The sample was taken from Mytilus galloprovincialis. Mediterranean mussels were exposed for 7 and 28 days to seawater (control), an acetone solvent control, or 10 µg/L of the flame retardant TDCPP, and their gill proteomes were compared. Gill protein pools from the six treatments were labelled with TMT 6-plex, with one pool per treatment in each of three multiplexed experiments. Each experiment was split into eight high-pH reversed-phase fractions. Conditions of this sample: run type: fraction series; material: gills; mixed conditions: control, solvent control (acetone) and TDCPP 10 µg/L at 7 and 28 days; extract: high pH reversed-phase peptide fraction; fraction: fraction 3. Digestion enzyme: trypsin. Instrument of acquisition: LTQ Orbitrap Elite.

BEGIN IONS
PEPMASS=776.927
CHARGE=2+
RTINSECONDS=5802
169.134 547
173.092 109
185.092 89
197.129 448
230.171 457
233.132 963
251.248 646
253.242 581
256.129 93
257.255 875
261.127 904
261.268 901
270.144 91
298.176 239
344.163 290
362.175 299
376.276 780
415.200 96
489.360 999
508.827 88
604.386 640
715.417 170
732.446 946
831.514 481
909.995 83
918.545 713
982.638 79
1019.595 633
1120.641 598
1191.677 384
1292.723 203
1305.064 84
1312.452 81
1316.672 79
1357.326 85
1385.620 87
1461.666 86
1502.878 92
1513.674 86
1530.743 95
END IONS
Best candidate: M[Oxidation]LTATTSVQDLK[TMT6plex] (confidence 99%)
PTMs: oxidation on M1 and a TMT 6/10/11-plex tag on K12
Chemical formula: C63[13C]4H118N15[15N]O23S
Intensity explained: 68%
Measured neutral mass: 1551.839 Da
Order not fixed by the main ion series: M1-L2
What each peak is: 376.28 = y1 | 489.36 = y2 | 604.39 = y3 | 732.45 = y4 | 831.51 = y5 | 918.55 = y6 | 1019.60 = y7 | 1120.64 = y8 | 1191.68 = y9 | 1292.72 = y10 | 261.13 = b2 | 362.18 = b3 | 715.42 = y4-NH3 | 197.13 = b2-CH4SO | 298.18 = b3-CH4SO | 344.16 = b3-H2O | 415.20 = b4-H2O | 233.13 = a2 | 173.09 = TA internal | 230.17 = whole tag